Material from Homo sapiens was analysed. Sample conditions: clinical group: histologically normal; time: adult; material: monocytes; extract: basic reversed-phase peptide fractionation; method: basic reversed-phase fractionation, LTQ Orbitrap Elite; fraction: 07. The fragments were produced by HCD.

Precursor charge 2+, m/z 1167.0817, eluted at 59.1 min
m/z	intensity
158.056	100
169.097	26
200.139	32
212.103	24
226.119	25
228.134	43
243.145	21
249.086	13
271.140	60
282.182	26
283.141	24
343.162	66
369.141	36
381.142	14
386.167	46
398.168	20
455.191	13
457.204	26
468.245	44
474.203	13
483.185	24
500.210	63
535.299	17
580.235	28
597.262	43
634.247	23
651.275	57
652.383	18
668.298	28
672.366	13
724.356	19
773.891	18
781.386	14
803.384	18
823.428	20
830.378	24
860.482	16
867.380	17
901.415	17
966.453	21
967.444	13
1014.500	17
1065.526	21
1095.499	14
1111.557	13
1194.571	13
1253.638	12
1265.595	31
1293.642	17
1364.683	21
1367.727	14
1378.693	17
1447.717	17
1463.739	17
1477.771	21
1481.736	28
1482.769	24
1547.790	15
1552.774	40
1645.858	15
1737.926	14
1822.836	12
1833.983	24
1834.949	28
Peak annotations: {"158.056": "b1", "343.162": "internal IDN", "500.210": "b4", "271.140": "b2", "651.275": "b6-NH3", "386.167": "b3", "468.245": "internal PALAD", "597.262": "b5", "228.134": "internal QV", "1552.774": "y14", "369.141": "b3-NH3", "200.139": "internal QV-CO", "668.298": "b6", "580.235": "b5-NH3", "1481.736": "y13", "169.097": "internal PA", "282.182": "internal PAL", "483.185": "b4-NH3", "283.141": "internal NPA", "212.103": "internal NP", "243.145": "a2", "398.168": "internal DNPA", "652.383": "y6", "901.415": "b16-NH3²⁺", "1463.739": "y13-H2O", "860.482": "y8", "781.386": "b7", "967.444": "b9", "1253.638": "y11"}
Call: (+43.01)-NIDNPALADIYTEHAHQVVVA
Est. probability: 0.99
PTMs: carbamylation on the N-terminus; Chemical formula: C102H157N29O34; Mass error: +1.7 ppm; Source protein: WD repeat-containing protein 1 (WDR1, O75083); Residues: 44-64; Protein's organism: Homo sapiens; Order taken from the database: Y11-E13, H14-A15, H16-A21